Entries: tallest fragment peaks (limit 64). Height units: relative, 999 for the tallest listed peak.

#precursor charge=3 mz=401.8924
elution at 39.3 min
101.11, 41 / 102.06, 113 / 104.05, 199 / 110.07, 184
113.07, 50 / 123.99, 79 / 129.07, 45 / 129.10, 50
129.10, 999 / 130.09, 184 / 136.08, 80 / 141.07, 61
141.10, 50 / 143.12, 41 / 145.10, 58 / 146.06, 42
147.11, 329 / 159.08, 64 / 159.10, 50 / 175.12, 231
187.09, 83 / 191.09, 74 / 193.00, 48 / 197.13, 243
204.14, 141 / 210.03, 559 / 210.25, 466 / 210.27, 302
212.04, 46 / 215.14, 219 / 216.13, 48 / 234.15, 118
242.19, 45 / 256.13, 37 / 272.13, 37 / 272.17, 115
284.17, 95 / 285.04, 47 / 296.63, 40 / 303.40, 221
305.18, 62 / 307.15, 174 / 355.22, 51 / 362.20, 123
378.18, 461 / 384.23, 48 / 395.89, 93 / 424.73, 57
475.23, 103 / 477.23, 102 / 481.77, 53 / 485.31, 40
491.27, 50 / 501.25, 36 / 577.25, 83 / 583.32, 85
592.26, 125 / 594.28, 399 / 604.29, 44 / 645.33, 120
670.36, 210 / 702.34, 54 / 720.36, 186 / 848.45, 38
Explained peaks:
101.11,immonium K
102.06,a1
129.10,y1-H2O
130.09,y1-NH3
147.11,y1
204.14,y2
215.14,a2
234.15,b4-NH3^2
296.63,y6^2
305.18,y3
355.22,b6-H2O^2
362.20,y4
395.89,precursor-H2O^3
424.73,y8^2
477.23,y5
485.31,int. LKKD
592.26,y6
702.34,y7-H2O
720.36,y7
848.45,y8
Candidates:
#1 ELLKKDDGTGK [0.99]
PTMs: none
Elemental formula: C51H90N14O19
Precursor error: +3.9 ppm
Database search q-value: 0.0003
Protein match: Glycerol-3-phosphate dehydrogenase (Gpo1, Q7K569)
Taxon: Drosophila melanogaster
Order not fixed by the main ion series: E1-L3

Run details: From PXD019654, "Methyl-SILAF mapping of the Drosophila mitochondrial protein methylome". Sample organism: Drosophila melanogaster. The proteins underwent trypsin digestion. Fragmentation technique: HCD.